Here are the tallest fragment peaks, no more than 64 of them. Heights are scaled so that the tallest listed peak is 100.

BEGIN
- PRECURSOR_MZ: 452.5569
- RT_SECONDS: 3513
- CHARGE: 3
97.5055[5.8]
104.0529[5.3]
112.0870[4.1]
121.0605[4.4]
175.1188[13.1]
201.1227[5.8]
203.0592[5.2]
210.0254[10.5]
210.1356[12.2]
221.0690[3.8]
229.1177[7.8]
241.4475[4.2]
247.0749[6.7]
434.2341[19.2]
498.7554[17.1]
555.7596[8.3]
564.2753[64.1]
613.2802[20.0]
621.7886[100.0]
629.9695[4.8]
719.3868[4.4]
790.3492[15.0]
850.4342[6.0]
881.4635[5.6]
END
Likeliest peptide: LDMEMNKYRR
Posterior probability: 50%
Competing matches: IDMEMNKYRR, 50%
Measured neutral mass: 1354.649 Da
Annotation (best match): 175.12 [y1], 434.23 [y6²⁺], 498.76 [y7²⁺], 564.28 [y8²⁺], 621.79 [y9²⁺], 229.12 [b2], 719.39 [y5-NH3], 850.43 [y6-NH3], 555.76 [y8-NH3²⁺], 613.28 [y9-NH3²⁺], 201.12 [a2], 247.07 [DM internal], 104.05 [imm. M], 112.09 [imm. R-NH3]

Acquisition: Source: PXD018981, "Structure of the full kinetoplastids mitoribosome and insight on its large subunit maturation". The study covers Leishmania tarentolae and Trypanosoma cruzi cruzi. Digested with trypsin. What were the spectra measured on? Q Exactive.